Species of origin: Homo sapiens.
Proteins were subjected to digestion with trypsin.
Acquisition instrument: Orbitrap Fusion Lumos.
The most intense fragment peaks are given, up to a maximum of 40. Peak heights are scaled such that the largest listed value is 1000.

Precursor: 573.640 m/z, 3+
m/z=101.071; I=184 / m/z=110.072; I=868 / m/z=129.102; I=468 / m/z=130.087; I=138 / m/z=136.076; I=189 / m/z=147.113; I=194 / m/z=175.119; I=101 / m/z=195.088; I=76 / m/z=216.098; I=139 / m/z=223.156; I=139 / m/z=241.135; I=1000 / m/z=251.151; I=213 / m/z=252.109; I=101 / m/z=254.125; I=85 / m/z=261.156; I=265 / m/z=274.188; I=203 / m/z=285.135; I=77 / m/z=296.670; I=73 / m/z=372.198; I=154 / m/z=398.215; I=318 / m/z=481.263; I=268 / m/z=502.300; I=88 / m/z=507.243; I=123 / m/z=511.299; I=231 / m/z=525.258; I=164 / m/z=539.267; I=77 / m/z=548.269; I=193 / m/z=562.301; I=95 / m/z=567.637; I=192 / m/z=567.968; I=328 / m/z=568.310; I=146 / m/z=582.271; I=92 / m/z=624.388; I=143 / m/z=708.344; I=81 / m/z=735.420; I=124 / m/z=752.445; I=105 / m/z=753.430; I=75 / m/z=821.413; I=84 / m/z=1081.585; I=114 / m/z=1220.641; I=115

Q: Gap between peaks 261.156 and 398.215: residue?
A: Here the gap is 137.059, a match for histidine (H) with its residue mass of 137.059.

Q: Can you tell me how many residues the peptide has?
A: Residue count: 15.

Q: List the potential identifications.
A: SQRH[Oxidation]LGGSQQLLHNK
Certainty: fairly high

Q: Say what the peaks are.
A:
101.071: immonium Q
110.072: immonium H
129.102: y1-H2O
130.087: y1-NH3
147.113: y1
216.098: b2
223.156: int(LH-CO)
251.151: int(LH)
252.109: int(HN)
254.125: b4-H2O²⁺
261.156: y2
372.198: b3
398.215: y3
507.243: b4-H2O
511.299: y4
525.258: b4
539.267: b10-H2O²⁺
548.269: b10²⁺
567.637: p-H2O³⁺
567.968: p-NH3³⁺
624.388: y5
735.420: y6-NH3
752.445: y6
821.413: b8-H2O
1081.585: y10

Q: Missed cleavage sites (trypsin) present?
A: 1, located after R3.